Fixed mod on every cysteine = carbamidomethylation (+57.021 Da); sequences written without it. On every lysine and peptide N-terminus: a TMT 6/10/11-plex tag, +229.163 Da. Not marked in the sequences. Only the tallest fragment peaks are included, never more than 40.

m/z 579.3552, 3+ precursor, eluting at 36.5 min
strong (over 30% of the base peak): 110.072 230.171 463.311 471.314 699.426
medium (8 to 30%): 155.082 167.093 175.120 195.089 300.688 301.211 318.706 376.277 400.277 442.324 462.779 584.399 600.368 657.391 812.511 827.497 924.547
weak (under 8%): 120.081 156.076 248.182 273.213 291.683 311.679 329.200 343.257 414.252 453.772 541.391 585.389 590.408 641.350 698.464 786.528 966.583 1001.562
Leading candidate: AVAIDLPGLGHSK (prob. 99%)
Chemical formula: C73[13C]8H136N18[15N]2O21; Cleavages seen: 12 of 12; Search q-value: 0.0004; Protein: Putative protein-lysine deacylase ABHD14B (ABHD14B, Q96IU4); Organism: Homo sapiens; Neutral mass: 1735.044 Da; Residues the ladder does not order: none
Annotated peaks: Imm-H at 110.072, internal PG at 155.082, internal GH-CO at 167.093, internal GH at 195.089, cleaved tag at 230.171, a1 at 273.213, y3-H2O(2+) at 291.683, y3(2+) at 300.688, b1 at 301.211, y4(2+) at 329.200, y1 at 376.277, b2 at 400.277, y6(2+) at 414.252, y7-H2O(2+) at 453.772, y7(2+) at 462.779, y2 at 463.311, b3 at 471.314, b4 at 584.399, y3 at 600.368, y4 at 657.391, b5 at 699.426, b6 at 812.511, y6 at 827.497, y7 at 924.547, b8 at 966.583

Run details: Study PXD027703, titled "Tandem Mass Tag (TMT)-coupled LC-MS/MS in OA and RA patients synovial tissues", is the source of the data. Taxonomy: Homo sapiens. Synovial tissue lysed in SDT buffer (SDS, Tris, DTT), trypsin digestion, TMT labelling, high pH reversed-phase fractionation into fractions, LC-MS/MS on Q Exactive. Recorded for this sample: run type: fraction series; material: synovial tissue; mixed groups: rheumatoid arthritis pools and osteoarthritis pools; extract: high pH reversed-phase peptide fraction. The protein sample was treated with trypsin for digestion. Instrument and fragmentation method: Q Exactive, HCD.